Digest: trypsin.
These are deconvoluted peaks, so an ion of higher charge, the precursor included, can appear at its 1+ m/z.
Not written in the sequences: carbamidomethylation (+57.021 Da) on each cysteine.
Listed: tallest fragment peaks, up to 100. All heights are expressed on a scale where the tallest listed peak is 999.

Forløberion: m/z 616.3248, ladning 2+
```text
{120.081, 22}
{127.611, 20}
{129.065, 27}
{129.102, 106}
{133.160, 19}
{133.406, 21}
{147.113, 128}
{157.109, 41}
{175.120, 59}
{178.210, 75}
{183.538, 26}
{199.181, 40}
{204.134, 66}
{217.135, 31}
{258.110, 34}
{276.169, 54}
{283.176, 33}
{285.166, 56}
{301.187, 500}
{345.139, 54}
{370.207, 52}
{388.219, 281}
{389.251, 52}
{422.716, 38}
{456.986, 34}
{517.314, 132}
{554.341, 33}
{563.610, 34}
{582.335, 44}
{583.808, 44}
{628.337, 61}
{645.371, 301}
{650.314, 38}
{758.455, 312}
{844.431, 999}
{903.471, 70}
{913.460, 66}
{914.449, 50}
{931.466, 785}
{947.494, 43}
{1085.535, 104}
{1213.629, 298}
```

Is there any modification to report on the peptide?
Nope.

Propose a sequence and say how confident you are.
* RQPSLFDSPGK: confident, 99%

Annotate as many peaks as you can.
Imm-F (120.081); y1-H2O (129.102); y1 (147.113); y2 (204.134); y3-H2O (283.176); b2 (285.166); y3 (301.187); y4-H2O (370.207); y4 (388.219); b7^2 (422.716); a5 (554.341); b5 (582.335); y6 (650.314); b7 (844.431); a8 (903.471); b8-H2O (913.460); b8 (931.466); b10 (1085.535)